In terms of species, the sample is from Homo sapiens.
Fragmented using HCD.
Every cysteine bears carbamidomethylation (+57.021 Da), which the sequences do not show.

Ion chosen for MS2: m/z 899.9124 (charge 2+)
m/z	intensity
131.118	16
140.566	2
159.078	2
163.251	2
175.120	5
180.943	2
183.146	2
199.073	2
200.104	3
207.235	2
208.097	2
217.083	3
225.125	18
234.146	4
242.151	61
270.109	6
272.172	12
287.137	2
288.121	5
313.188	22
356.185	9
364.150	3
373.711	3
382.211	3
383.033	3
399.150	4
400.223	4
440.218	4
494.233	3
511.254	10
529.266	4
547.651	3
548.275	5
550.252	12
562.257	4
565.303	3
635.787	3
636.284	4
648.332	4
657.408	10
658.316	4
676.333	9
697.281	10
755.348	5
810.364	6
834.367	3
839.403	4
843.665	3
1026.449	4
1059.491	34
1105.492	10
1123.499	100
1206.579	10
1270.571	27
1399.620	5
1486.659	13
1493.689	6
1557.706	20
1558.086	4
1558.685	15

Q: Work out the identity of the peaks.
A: 234.15 (y2 +SK); 550.25 (y5 +SND); 697.28 (y6 +M[Oxidation]); 810.36 (y7 +L); 1026.45 (y9 +SE); 1123.50 (y10 +P); 562.26 (y10²⁺); 1270.57 (y11 +F); 635.79 (y11²⁺); 1399.62 (y12 +E); 1486.66 (y13 +S); 1557.71 (y14 +A); 242.15 (b2 +LQ); 313.19 (b3 +A); 400.22 (b4 +S); 529.27 (b5 +E); 676.33 (b6 +F); 1105.49 (y10-H2O); 1493.69 (y14-CH4SO); 834.37 (y15-H2O²⁺); 225.13 (b2-NH3); 382.21 (b4-H2O); 511.25 (b5-H2O); 658.32 (b6-H2O); 159.08 (internal AS); 199.07 (internal SE-H2O); 200.10 (internal QA); 217.08 (internal SE); 270.11 (internal ASE-H2O); 287.14 (internal QAS); 288.12 (internal ASE); 364.15 (internal SEF); 636.28 (y11²⁺ 13C)

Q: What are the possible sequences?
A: LQASEFPSELM[Oxidation]SNDSK
Certainty: near certain